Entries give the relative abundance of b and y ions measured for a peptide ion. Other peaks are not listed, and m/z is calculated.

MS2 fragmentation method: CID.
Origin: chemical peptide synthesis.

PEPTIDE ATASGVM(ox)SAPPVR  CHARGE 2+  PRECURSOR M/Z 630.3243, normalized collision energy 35
1087.556  1 = y11 | 1085.530  6 = b12 | 1016.519  3 = y10 | 929.487  6 = y9 | 889.408  2 = b10
872.466  3 = y8 | 792.356  45 = b9 | 773.397  12 = y7 | 721.319  2 = b8 | 626.362  2 = y6
594.806  3 = y12++ | 544.282  9 = y11++ | 539.330  5 = y5 | 508.763  5 = y10++ | 487.251  3 = b6
468.293  100 = y4 | 371.240  3 = y3

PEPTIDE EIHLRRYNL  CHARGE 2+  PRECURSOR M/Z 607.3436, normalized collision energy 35
649.378  2 = b5 | 565.309  7 = y4 | 542.822  91 = y8++ | 541.796  100 = b8++ | 493.277  15 = b4
486.280  17 = y7++ | 484.775  4 = b7++ | 403.243  7 = b6++ | 380.193  4 = b3

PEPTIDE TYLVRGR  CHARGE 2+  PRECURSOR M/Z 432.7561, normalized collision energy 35
690.393  24 = b6 | 633.372  21 = b5 | 600.394  67 = y5 | 487.310  36 = y4 | 477.271  5 = b4
388.242  19 = y3 | 382.232  71 = y6++ | 378.202  36 = b3 | 345.700  7 = b6++ | 300.701  55 = y5++
265.118  100 = b2 | 244.159  10 = y4++ | 232.140  33 = y2 | 175.119  21 = y1

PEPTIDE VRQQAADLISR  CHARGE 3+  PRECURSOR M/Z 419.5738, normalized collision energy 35
882.479  5 = b8 | 769.395  10 = b7 | 745.420  2 = y7 | 674.383  22 = y6 | 654.368  11 = b6
603.346  73 = y5 | 583.331  12 = b5 | 579.323  1 = y10++ | 541.801  9 = b10++ | 512.294  6 = b4
501.272  1 = y9++ | 498.285  35 = b9++ | 488.319  26 = y4 | 441.743  100 = b8++ | 385.201  48 = b7++
384.235  3 = b3 | 375.235  89 = y3 | 373.214  3 = y7++ | 337.695  9 = y6++ | 327.688  79 = b6++
302.177  10 = y5++ | 292.169  28 = b5++ | 262.151  44 = y2 | 256.177  5 = b2 | 244.663  8 = y4++
175.119  4 = y1

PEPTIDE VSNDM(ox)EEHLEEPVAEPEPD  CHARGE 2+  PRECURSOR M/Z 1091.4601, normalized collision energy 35
1951.823  13 = b17 | 1725.727  100 = b15 | 1596.685  44 = b14 | 1525.647  42 = b13 | 1426.579  3 = b12
1361.622  2 = y12 | 1329.526  89 = b11 | 1224.563  1 = y11 | 1200.484  21 = b10 | 1111.479  1 = y10
1071.441  4 = b9 | 1024.941  3 = b18++ | 982.436  15 = y9 | 976.415  44 = b17++ | 958.357  3 = b8
911.894  3 = b16++ | 863.367  21 = b15++ | 853.394  66 = y8 | 798.846  2 = b14++ | 657.273  8 = y6
586.235  11 = y5 | 457.193  40 = y4 | 360.140  1 = y3

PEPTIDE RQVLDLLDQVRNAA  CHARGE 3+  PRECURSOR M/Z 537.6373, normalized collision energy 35
838.515  15 = b7 | 773.390  23 = y7 | 761.428  100 = b13++ | 725.910  40 = b12++ | 725.430  75 = b6
668.888  20 = b11++ | 658.363  10 = y6 | 612.346  8 = b5 | 590.838  38 = b10++ | 541.304  5 = b9++
530.305  15 = y5 | 500.283  3 = y9++ | 497.319  3 = b4 | 477.274  23 = b8++ | 443.741  5 = y8++
431.236  40 = y4 | 419.761  38 = b7++ | 387.199  12 = y7++ | 363.219  8 = b6++ | 275.135  3 = y3

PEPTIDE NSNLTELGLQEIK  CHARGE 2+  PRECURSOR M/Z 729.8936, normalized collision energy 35
1312.674  23 = b12 | 1257.705  13 = y11 | 1199.590  11 = b11 | 1143.662  23 = y10 | 1070.548  15 = b10
1030.578  100 = y9 | 942.489  14 = b9 | 929.530  48 = y8 | 829.405  6 = b8 | 800.488  59 = y7
772.384  23 = b7 | 687.404  99 = y6 | 672.872  3 = y12++ | 659.299  13 = b6 | 630.382  18 = y5
629.356  8 = y11++ | 530.257  9 = b5 | 517.298  25 = y4 | 429.209  27 = b4 | 389.239  12 = y3
316.125  9 = b3 | 260.197  5 = y2

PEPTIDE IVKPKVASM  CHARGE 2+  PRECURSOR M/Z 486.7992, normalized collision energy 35
859.507  3 = y8 | 823.540  4 = b8 | 760.439  54 = y7 | 736.508  9 = b7 | 665.471  4 = b6
632.344  100 = y6 | 566.402  2 = b5 | 535.291  2 = y5 | 438.307  1 = b4 | 430.257  12 = y8++
412.274  5 = b8++ | 407.196  1 = y4 | 380.723  71 = y7++ | 368.758  2 = b7++ | 341.255  3 = b3
268.149  2 = y5++ | 237.090  8 = y2 | 213.160  13 = b2 | 150.058  3 = y1